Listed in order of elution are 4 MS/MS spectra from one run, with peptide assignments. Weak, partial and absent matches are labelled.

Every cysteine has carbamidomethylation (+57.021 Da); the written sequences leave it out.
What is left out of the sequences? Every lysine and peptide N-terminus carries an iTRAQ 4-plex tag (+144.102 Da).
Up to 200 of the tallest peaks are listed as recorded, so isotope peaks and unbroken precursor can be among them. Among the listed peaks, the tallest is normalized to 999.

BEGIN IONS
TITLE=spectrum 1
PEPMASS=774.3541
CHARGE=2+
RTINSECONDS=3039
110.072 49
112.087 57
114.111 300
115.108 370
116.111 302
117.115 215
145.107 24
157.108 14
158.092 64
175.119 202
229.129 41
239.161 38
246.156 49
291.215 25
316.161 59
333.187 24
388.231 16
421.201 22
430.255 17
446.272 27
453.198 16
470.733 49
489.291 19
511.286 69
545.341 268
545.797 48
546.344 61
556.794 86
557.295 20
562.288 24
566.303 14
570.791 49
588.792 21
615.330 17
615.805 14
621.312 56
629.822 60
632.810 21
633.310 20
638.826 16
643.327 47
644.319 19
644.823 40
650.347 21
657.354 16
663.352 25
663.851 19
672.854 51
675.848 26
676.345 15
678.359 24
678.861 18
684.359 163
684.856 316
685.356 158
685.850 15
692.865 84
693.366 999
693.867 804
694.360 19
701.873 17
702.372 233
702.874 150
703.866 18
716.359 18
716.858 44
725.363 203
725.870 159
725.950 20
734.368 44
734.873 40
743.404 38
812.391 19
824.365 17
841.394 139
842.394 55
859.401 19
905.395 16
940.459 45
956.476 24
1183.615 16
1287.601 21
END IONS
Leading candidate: ERS[Phospho]GSM[Oxidation]DVISAR
How sure: tentative
Competing matches: ERSGS[Phospho]M[Oxidation]DVISAR - tentative
Interpreted peaks, assuming the first: tag reporter at 115.108, tag reporter at 116.111, tag reporter at 114.111, y5 at 545.341, tag reporter at 117.115, p-H3PO4²⁺ at 725.363, y1 at 175.119, p-H3PO4²⁺+i at 725.870, y1-NH3 at 158.092, y5+i at 546.344, y3-NH3 at 316.161, immonium R-NH3 at 112.087, y2 at 246.156, b5-H3PO4 at 643.327, y2-NH3 at 229.129, y7-CH4SO at 743.404, y4 at 446.272, y3 at 333.187, y11-H3PO4²⁺ at 588.792, b2 at 430.255, b7-H3PO4²⁺ at 453.198, b7-H3PO4 at 905.395, y1-H2O at 157.108

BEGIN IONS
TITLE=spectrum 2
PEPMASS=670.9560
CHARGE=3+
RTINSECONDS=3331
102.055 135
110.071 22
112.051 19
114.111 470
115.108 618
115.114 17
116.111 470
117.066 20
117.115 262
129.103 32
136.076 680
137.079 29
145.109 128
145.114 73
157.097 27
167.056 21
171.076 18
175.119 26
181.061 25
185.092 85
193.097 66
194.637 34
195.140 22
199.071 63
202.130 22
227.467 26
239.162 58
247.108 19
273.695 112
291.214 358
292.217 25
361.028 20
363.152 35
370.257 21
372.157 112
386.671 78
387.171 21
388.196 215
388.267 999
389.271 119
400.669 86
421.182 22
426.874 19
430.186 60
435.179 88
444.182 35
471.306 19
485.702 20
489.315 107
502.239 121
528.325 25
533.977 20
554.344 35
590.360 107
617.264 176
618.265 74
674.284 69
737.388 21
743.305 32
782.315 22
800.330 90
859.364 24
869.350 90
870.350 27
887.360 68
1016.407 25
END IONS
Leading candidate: GADNDGS[Phospho]GSESGYTTPK
How sure: firm
Error: +0.1 ppm
Interpreted peaks: y2 at 388.267, immonium Y at 136.076, tag reporter at 115.108, tag reporter at 114.111, tag reporter at 116.111, y1 at 291.214, tag reporter at 117.115, b3 at 388.196, b5 at 617.264, immonium E at 102.055, whole tag at 145.109, b4 at 502.239, y2+i at 389.271, y4 at 590.360, y3 at 489.315, b8-H3PO4 at 800.330, b5+i at 618.265, b6 at 674.284, b9-H3PO4 at 887.360, y2²⁺ at 194.637, b7-H3PO4 at 743.305, immonium Y+i at 137.079, b10-H3PO4 at 1016.407, y1+i at 292.217, b1 at 202.130, y2-H2O at 370.257, y3-H2O at 471.306, tag reporter at 115.114

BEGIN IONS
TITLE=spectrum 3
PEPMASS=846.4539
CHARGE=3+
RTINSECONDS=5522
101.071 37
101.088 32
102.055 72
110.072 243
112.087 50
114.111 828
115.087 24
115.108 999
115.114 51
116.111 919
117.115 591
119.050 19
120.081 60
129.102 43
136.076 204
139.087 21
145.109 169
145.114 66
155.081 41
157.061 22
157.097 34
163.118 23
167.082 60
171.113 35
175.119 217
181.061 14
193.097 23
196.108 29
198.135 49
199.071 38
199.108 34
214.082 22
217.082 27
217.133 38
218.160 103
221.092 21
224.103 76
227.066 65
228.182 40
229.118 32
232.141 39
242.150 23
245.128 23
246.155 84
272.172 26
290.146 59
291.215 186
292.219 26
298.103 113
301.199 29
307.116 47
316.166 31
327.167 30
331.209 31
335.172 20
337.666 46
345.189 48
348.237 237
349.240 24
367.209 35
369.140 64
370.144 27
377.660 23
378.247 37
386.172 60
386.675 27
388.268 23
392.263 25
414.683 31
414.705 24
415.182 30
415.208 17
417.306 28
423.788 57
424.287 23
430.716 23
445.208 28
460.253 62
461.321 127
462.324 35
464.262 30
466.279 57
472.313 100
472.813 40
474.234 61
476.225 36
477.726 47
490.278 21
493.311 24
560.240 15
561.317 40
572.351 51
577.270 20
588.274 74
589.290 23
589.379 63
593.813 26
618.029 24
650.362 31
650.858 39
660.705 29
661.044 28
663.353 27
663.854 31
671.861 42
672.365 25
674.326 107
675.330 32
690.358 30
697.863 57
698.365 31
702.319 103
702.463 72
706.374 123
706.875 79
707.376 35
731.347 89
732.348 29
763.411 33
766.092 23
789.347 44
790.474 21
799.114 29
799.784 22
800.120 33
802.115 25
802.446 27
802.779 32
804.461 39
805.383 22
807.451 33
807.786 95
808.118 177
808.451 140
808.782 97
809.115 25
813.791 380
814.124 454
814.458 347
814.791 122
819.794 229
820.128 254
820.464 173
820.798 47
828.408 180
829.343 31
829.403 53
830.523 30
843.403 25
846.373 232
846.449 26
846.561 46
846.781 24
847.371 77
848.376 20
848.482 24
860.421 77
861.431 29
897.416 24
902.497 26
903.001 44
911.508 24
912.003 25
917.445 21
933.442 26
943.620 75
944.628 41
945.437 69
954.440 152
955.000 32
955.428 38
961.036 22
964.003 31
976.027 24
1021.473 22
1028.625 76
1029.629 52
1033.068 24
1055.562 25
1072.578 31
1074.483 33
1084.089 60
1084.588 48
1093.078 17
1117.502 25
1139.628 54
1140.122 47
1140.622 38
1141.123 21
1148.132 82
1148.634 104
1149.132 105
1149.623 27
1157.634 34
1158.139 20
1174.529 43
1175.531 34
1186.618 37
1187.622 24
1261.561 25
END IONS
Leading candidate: SVEERDVINRS[Phospho]PTQLQLGK
How sure: firm
Error: +5.7 ppm
Interpreted peaks: tag reporter at 115.108, tag reporter at 116.111, tag reporter at 114.111, tag reporter at 117.115, p-H3PO4³⁺+i at 814.124, p-H3PO4³⁺ at 813.791, p-H3PO4³⁺+2i at 814.458, y2 at 348.237, y1 at 291.215, whole tag at 145.109, y3 at 461.321, b11-H3PO4²⁺ at 706.374, p-H3PO4³⁺+3i at 814.791, b11-H3PO4²⁺+i at 706.875, b6 at 860.421, y8 at 1028.625, immonium E at 102.055, y5 at 702.463, y4 at 589.379, b3 at 460.253, y8+i at 1029.629, tag reporter at 115.114, y4-NH3 at 572.351, immonium R-NH3 at 112.087, b10²⁺ at 671.861, b1 at 232.141, immonium Q at 101.071, b9 at 1186.618, y3+i at 462.324, b11-H3PO4²⁺+2i at 707.376, b2 at 331.209, b10-NH3²⁺+i at 663.854, b8 at 1072.578, PTQ internal at 327.167, y6 at 830.523, b6+i at 861.431, b10-NH3²⁺ at 663.353, y1+i at 292.219, b9²⁺ at 593.813, p³⁺ at 846.449, b6-NH3 at 843.403, b10²⁺+i at 672.365, p³⁺+i at 846.781, y2+i at 349.240, b9+i at 1187.622, b4 at 589.290, b6²⁺ at 430.716, y13-H3PO4²⁺ at 790.474

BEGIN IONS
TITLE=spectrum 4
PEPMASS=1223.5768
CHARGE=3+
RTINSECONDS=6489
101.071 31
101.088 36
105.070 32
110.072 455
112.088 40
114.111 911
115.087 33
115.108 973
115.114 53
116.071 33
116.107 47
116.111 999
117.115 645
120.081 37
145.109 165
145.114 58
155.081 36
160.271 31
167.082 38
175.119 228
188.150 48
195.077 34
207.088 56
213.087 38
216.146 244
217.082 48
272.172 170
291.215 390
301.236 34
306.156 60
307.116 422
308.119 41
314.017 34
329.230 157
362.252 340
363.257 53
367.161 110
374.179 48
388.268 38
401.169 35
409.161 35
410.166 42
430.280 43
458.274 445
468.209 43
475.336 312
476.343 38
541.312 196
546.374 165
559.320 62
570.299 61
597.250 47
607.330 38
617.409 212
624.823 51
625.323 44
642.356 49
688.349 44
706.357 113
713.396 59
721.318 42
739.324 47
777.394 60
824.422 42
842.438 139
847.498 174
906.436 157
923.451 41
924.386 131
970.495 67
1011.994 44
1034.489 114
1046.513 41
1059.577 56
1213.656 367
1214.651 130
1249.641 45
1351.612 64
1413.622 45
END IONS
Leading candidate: ALETM[Oxidation]AEQTTDVVHS[Phospho]PSTDTTPGPDTEAALAK
How sure: tentative
Competing matches: ALETM[Oxidation]AEQTTDVVHSPSTDTT[Phospho]PGPDTEAALAK - speculative; ALETM[Oxidation]AEQTTDVVHSPS[Phospho]TDTTPGPDTEAALAK - speculative
Interpreted peaks, assuming the first: tag reporter at 116.111, tag reporter at 115.108, tag reporter at 114.111, tag reporter at 117.115, immonium H at 110.072, b3 at 458.274, y1 at 291.215, y11 at 1213.656, y2 at 362.252, y3 at 475.336, b1 at 216.146, y5 at 617.409, b4-H2O at 541.312, y7 at 847.498, whole tag at 145.109, y4 at 546.374, b7 at 906.436, b2 at 329.230, b7-CH4SO at 842.438, y11+i at 1214.651, b8 at 1034.489, b5 at 706.357, PGPD internal at 367.161, b8-CH4SO at 970.495, b11 at 1351.612, b4 at 559.320, b6 at 777.394, b6-CH4SO at 713.396, y9 at 1059.577, tag reporter at 115.114, y2+i at 363.257, b5-CH4SO at 642.356, TD internal at 217.082, a1 at 188.150, PGPDTE internal at 597.250, tag reporter at 116.107, b5-H2O at 688.349, PGPDT internal at 468.209, a3 at 430.280, y3+i at 476.343, y11²⁺ at 607.330, PD internal at 213.087, PG internal at 155.081, PSTD internal at 401.169, a2 at 301.236, immonium Q at 101.071

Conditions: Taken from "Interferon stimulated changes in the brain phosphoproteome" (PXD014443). Sample species: Mus musculus. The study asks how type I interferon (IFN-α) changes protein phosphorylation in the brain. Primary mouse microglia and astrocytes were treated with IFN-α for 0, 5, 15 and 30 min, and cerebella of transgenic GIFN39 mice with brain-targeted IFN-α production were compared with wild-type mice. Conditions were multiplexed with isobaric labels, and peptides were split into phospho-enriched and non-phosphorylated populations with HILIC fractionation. Experimental condition: material: primary astrocytes; extract: singly phosphorylated peptides; fraction: 2. The proteins underwent trypsin digestion. The measurements were made on Q Exactive.